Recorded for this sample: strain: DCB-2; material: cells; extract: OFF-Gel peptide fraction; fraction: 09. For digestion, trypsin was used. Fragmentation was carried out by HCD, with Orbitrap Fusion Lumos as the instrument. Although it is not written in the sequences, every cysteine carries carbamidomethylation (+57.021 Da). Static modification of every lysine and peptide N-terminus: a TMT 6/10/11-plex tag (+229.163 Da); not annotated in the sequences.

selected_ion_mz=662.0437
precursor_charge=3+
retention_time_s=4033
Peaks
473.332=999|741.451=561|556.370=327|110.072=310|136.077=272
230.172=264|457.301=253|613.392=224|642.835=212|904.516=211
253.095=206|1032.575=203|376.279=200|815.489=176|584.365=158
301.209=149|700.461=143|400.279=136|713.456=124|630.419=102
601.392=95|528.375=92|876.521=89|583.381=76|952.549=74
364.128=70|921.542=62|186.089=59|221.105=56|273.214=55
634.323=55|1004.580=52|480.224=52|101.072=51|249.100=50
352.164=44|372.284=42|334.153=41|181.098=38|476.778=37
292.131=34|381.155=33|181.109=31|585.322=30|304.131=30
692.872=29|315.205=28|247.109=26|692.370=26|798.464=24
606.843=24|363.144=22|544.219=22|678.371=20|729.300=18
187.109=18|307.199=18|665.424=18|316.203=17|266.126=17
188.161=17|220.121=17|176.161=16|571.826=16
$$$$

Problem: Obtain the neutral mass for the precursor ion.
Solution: It is 1983.109 Da, since (m/z − 1.00728) × 3 gives that value.

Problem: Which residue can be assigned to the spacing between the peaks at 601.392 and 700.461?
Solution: gap=99.069; residue=valine (V); residue mass=99.068

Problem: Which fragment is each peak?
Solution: 376.28 = y_1 +K, 473.33 = y_2 +P, 601.39 = y_3 +Q, 700.46 = y_4 +V, 815.49 = y_5 +D, 952.55 = y_6 +H, 476.78 = y_6++, 301.21 = b_1 +A, 400.28 = b_2 +V, 457.30 = b_3 +G, 556.37 = b_4 +V, 613.39 = b_5 +G, 741.45 = b_6 +Q, 904.52 = b_7 +Y, 1032.58 = b_8 +Q, 585.32 = b_9++ +H, 642.84 = b_10++ +D, 692.37 = b_11++ +V, 583.38 = y_3-H2O, 584.37 = y_3-NH3, 798.46 = y_5-NH3, 634.32 = b_10-NH3++, 273.21 = a_1, 372.28 = a_2, 528.38 = a_4, 713.46 = a_6, 876.52 = a_7, 1004.58 = a_8, 186.09 = int(GQ), 253.10 = int(HD), 266.13 = int(QH), 292.13 = int(QY), 352.16 = int(HDV), 381.16 = int(QHD), 480.22 = int(QHDV), 544.22 = int(YQHD), 101.07 = imm(Q), 110.07 = imm(H), 136.08 = imm(Y), 230.17 = cleaved tag, 692.87 = b_11++ isotope

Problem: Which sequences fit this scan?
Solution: AVGVGQYQHDVQPK
Assignment confidence: 99%

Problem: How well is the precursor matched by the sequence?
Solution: From the calculated m/z, 662.0387, an error of +7.5 ppm follows.